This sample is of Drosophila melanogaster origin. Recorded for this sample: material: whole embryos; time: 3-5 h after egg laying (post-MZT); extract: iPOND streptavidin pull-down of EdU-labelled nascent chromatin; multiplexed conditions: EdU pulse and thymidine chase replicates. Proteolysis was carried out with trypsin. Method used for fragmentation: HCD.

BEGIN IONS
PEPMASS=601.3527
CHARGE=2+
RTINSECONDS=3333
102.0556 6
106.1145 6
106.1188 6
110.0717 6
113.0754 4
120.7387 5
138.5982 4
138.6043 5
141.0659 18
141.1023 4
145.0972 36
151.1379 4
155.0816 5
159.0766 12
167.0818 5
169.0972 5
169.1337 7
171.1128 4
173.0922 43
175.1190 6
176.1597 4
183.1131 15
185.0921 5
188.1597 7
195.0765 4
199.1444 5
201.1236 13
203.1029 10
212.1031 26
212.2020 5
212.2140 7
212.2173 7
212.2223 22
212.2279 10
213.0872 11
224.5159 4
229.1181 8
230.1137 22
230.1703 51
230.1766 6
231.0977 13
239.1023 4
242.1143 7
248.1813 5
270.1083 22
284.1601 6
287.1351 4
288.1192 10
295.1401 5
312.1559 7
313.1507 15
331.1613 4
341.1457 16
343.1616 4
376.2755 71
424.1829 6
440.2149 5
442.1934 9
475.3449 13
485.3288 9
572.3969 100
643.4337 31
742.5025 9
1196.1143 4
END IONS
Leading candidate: TAGTEVAPVK[TMT6plex]
Est. probability: 0.99
Matched intensity: 71%
Cleavages seen: 8 of 9
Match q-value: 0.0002
Source protein: rRNA biogenesis protein RRP5 (Rrp5, Q9VC94)
Location: 980-989
Measured neutral mass: 1200.691 Da
Order not fixed by the main ion series: T1-A2
Fragment assignments:
* 376.28 = y1
* 475.34 = y2
* 572.40 = y3
* 643.43 = y4
* 742.50 = y5
* 173.09 = b2
* 230.11 = b3
* 331.16 = b4
* 155.08 = b2-H2O
* 212.10 = b3-H2O
* 313.15 = b4-H2O
* 442.19 = b5-H2O
* 145.10 = a2
* 141.07 = internal GT-H2O
* 141.10 = internal AP-CO
* 159.08 = internal GT
* 169.10 = internal AP
* 171.11 = internal VA
* 201.12 = internal EV-CO
* 203.10 = internal TE-CO
* 213.09 = internal TE-H2O
* 229.12 = internal EV
* 231.10 = internal TE
* 270.11 = internal GTE-H2O
* 288.12 = internal GTE
* 102.06 = imm E
* 230.17 = whole tag